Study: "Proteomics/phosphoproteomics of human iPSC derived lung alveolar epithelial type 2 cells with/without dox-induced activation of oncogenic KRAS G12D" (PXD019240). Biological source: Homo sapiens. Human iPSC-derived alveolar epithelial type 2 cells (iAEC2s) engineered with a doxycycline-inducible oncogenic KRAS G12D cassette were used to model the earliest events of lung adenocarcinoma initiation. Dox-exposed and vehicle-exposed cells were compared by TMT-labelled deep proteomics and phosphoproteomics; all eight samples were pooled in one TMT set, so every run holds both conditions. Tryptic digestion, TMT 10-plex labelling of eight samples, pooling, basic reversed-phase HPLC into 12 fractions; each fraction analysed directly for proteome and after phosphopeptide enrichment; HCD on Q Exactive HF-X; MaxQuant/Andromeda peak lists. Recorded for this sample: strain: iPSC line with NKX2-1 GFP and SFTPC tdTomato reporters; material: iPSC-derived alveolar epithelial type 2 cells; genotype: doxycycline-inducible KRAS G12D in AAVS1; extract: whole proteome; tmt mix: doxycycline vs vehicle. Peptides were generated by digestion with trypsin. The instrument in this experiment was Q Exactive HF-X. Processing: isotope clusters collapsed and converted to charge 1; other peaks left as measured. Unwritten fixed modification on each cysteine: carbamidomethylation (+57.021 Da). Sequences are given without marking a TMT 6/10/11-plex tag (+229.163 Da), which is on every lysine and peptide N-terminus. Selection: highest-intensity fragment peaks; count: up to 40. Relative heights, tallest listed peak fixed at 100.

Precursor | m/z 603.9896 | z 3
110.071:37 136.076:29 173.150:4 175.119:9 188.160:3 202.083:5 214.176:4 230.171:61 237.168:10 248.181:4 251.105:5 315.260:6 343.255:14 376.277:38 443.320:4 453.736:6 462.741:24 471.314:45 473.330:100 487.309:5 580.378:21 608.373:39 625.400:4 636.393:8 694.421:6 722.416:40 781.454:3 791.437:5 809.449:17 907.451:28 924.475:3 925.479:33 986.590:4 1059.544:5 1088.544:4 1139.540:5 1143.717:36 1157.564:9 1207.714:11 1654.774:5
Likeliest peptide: IQHNSDYSYPK (99%)
Mods: only the fixed ones
Molecular formula: C76[13C]8H126N18[15N]2O24
Share of listed intensity explained: 80%
Bonds covered: 9 of 10
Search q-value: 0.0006
From protein: Trafficking protein particle complex subunit 8 (TRAPPC8, Q9Y2L5)
Organism: Homo sapiens
Measured neutral mass: 1808.947 Da
Order not fixed by the main ion series: Y7-S8
Identified fragments:
m/z 110.071: imm(H)
m/z 136.076: imm(Y)
m/z 202.083: int. NS
m/z 230.171: whole tag
m/z 237.168: y2++
m/z 251.105: int. YS
m/z 315.260: a1
m/z 343.255: b1
m/z 376.277: y1
m/z 443.320: a2
m/z 453.736: b6-H2O++
m/z 462.741: b6++
m/z 471.314: b2
m/z 473.330: y2
m/z 580.378: a3
m/z 608.373: b3
m/z 636.393: y3
m/z 694.421: a4
m/z 722.416: b4
m/z 781.454: a5
m/z 791.437: b5-H2O
m/z 809.449: b5
m/z 907.451: b6-NH3
m/z 924.475: b6
m/z 1088.544: y7